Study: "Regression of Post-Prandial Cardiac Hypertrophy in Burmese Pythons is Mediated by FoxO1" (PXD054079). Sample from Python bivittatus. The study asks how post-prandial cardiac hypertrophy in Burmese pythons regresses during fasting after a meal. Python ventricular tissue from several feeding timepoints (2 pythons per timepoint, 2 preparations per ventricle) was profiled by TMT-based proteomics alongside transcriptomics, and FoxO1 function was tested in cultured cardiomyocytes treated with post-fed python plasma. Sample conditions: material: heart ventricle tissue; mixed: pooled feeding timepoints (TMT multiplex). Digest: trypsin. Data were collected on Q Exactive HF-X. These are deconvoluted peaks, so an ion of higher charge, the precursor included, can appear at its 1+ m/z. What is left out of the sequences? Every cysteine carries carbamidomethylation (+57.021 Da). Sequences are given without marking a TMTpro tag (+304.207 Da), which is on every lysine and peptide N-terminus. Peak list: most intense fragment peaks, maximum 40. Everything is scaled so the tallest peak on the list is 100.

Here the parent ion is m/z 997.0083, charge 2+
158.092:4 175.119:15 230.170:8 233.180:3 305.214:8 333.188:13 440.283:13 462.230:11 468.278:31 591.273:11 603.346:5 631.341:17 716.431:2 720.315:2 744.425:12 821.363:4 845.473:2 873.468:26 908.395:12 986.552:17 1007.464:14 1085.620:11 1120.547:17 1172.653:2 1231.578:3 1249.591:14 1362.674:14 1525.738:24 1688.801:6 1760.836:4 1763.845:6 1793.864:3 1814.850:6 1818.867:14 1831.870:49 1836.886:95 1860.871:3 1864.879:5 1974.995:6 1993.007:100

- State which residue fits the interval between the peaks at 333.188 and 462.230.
  The interval measures 129.042 and matches glutamate (E), residue mass 129.043.

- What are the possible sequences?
  YYLEIVSTEEESAR
Confidence in the match: 0.99

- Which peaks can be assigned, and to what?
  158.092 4 y1-17
175.119 15 y1
230.170 8 ?
233.180 3 ?
305.214 8 cleaved tag
333.188 13 y3
440.283 13 a1
462.230 11 y4
468.278 31 b1
591.273 11 y5
603.346 5 a2
631.341 17 b2
716.431 2 a3
720.315 2 y6
744.425 12 b3
821.363 4 y7
845.473 2 a4
873.468 26 b4
908.395 12 y8
986.552 17 b5
1007.464 14 y9
1085.620 11 b6
1120.547 17 y10
1172.653 2 b7
1231.578 3 y11-18
1249.591 14 y11
1362.674 14 y12
1525.738 24 y13
1688.801 6 ?
1760.836 4 ?
1763.845 6 ?
1793.864 3 ?
1814.850 6 ?
1818.867 14 ?
1831.870 49 ?
1836.886 95 ?
1860.871 3 ?
1864.879 5 ?
1974.995 6 ?
1993.007 100 prec

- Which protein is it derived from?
  Caspase-14 (CASP14, A0A9F2R169), residues 23 to 36.

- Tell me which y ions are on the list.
  y1, y3, y4, y5, y6, y7, y8, y9, y10, y11, y12 and y13.

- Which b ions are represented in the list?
  b1, b2, b3, b4, b5, b6 and b7.